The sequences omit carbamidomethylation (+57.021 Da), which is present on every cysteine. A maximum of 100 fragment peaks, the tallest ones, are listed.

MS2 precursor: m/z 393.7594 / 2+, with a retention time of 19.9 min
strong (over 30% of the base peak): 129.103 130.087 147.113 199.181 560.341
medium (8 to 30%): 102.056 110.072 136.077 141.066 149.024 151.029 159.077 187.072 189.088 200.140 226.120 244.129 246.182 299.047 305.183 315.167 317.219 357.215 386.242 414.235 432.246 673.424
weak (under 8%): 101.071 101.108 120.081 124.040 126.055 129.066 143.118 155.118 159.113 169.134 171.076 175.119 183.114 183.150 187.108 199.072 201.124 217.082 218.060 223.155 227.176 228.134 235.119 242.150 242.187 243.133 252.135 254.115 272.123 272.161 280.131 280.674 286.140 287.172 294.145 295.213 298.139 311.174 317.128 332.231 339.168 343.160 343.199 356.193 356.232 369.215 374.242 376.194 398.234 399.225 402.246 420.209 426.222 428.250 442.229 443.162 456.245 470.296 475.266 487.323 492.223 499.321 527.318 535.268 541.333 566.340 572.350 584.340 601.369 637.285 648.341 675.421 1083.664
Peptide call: LLKDAVK, 98%
Modified residues: none | Elemental formula: C36H67N9O10 | Theoretical neutral mass: 785.5011 Da | Share of listed intensity explained: 47% | Backbone bonds with an ion: 6 of 6 | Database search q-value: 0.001 | Observed mass: 785.504 Da | Order not fixed by the main ion series: none
Labelled peaks: imm. K at 101.108; y1-H2O at 129.103; y1-NH3 at 130.087; y1 at 147.113; a2 at 199.181; b2 at 227.176; y2 at 246.182; y5-NH3^2+ at 272.161; y5^2+ at 280.674; int. DAV at 286.140; int. KDA at 315.167; y3 at 317.219; int. LKD at 357.215; y4-H2O at 414.235; int. LKDA at 428.250; y4 at 432.246; b4 at 470.296; b5 at 541.333; y5 at 560.341; y6 at 673.424

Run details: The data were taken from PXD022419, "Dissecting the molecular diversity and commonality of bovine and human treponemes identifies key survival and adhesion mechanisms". Peptides were generated by digestion with trypsin. These spectra were measured on Q Exactive.